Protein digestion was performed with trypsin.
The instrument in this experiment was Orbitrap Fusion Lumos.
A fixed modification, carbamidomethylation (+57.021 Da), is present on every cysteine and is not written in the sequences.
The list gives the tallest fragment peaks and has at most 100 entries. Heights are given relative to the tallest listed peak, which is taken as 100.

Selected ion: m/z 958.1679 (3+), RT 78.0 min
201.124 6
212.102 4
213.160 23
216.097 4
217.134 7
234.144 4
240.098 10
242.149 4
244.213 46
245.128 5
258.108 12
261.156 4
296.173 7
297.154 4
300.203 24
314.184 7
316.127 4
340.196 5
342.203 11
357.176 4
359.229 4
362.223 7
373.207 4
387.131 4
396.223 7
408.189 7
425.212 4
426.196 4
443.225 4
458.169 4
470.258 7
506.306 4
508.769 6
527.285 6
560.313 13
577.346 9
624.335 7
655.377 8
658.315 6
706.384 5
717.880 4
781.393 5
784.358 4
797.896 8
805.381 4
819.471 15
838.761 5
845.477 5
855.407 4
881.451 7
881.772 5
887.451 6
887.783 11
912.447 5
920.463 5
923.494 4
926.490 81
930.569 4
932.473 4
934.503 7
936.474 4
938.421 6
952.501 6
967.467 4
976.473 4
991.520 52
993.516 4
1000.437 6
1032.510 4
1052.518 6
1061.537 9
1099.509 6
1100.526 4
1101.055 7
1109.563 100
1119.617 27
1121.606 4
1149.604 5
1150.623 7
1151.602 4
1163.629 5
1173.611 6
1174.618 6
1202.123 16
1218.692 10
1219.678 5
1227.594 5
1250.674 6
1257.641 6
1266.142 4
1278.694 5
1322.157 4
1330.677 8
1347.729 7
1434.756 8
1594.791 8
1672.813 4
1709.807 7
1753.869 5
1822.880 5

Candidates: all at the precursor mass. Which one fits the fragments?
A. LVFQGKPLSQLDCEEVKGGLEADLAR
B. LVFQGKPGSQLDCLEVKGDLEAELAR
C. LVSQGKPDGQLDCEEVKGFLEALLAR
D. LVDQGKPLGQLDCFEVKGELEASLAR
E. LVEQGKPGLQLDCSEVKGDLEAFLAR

Option: E; peptide: LVEQGKPGLQLDCSEVKGDLEAFLAR.

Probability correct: 99%
Fragment assignments: 1109.563 [y20++], 991.520 [y9], 1119.617 [y10], 213.160 [b2], 1202.123 [y22++], 819.471 [y7], 560.313 [y10++], 258.108 [internal EQ], 887.783 [y24+++ M+1], 342.203 [b3], 240.098 [internal EQ-H2O], 1218.692 [y11], 577.346 [y5], 655.377 [b6], 1594.791 [y14], 1330.677 [y24++], 797.896 [y14++], 1434.756 [y13], 396.223 [b8-H2O++], 1709.807 [y15], 624.335 [internal PGLQLD], 1101.055 [y20-NH3++], 934.503 [y8], 314.184 [internal QGK], 470.258 [b4], 1347.729 [y12], 1052.518 [y19-NH3++], 1257.641 [b23++], 887.451 [y24+++], 1173.611 [y21++], 527.285 [b5], 952.501 [parent-NH3+++], 1278.694 [b12], 1822.880 [y16], 340.196 [internal GKPG], 706.384 [y6], 1753.869 [b16], 1266.142 [y23++], 242.149 [internal LQ], 932.473 [b17-H2O++], 443.225 [internal EQGK], 506.306 [y4], 357.176 [internal VEQ], 967.467 [y17-NH3++], 1322.157 [y24-NH3++], 855.407 [y15++], 717.880 [y13++], 1032.510 [y18++]